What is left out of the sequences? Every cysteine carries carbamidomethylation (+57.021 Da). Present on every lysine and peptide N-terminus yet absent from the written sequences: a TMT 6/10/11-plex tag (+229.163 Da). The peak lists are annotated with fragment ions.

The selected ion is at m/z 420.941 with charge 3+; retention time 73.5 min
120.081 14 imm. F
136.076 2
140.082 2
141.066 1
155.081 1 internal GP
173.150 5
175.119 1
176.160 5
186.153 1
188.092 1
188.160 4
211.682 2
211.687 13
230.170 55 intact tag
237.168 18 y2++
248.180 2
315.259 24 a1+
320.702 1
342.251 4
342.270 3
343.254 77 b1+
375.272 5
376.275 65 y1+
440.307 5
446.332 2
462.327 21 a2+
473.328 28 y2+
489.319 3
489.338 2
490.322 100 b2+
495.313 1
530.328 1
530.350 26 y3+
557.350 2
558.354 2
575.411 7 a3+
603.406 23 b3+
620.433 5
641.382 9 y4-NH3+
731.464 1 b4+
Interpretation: LFLQGPK (firm)
Modifications: only the fixed ones; Matched intensity: 86%; Residues whose order the peaks leave open: none

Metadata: The sample analysed here came from Mus musculus. Mice were colonized from birth with the minimal microbiota Oligo-MM with or without Extibacter muris and fed a low-fat or high-fat diet for eight weeks. Liver proteomes were measured by TMT-labelled untargeted proteomics to assess the effect of E. muris colonization. Recorded for this sample: material: liver. Digestion enzyme: trypsin. What were the spectra measured on? Q Exactive HF.